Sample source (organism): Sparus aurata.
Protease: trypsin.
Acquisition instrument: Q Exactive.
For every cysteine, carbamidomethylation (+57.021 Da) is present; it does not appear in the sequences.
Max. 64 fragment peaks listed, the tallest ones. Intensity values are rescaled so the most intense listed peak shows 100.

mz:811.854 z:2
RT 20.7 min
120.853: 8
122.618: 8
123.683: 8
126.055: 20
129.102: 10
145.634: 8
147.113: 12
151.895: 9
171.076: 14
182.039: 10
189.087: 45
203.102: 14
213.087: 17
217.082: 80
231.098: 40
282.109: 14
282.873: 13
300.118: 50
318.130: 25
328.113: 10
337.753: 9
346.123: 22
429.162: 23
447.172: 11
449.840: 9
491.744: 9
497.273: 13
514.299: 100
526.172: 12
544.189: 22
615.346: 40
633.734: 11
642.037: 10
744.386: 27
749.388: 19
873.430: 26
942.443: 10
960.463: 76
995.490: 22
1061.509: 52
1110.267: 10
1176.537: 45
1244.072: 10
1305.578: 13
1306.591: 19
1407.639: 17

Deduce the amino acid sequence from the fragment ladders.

The precursor appears at m/z 811.854 with charge 2+; its neutral mass is 1621.693 Da.

Start at 19.018 (water plus a proton) and follow the y series from the C-terminus:
y1 147.113: +128.095 = K
y ion 514.299: +367.186 = a gap, left open
y ion 615.346: +101.047 = T
y ion 744.386: +129.040 = E
y ion 873.430: +129.044 = E
y ion 960.463: +87.033 = S
y ion 1061.509: +101.046 = T
y ion 1176.537: +115.028 = D
y ion 1305.578: +129.041 = E
Remainder from the last y ion to MH+: 317.12 = a mass that would fit M + W

Reading from the N-terminal end, the b series starts at a proton (1.007):
b2 217.082: +216.075 = a mass that would fit D + T, or E + S
b3 318.130: +101.048 = T
b4 447.172: +129.042 = E

Partial sequence: [216.075 Da]TEDTSEET[367.186 Da]K.

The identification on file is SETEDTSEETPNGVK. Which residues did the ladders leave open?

SE accounts for the 216.075 gap (calc. 216.075).
PNGV accounts for the 367.186 gap (calc. 367.186).
Calculated mass 1621.696 Da; observed 1621.693 Da.

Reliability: 99%
Assigned peaks: 147.11 is y1, 514.30 is y5, 615.35 is y6, 744.39 is y7, 873.43 is y8, 960.46 is y9, 1061.51 is y10, 1176.54 is y11, 1305.58 is y12, 217.08 is b2, 318.13 is b3, 447.17 is b4, 129.10 is y1-18, 497.27 is y5-17, 300.12 is b3-18, 429.16 is b4-18, 544.19 is b5-18, 189.09 is a2, 203.10 is int ET-28, 213.09 is int ET-18, 231.10 is int ET, 328.11 is int TED-18, 346.12 is int TED, 1306.59 is y12+i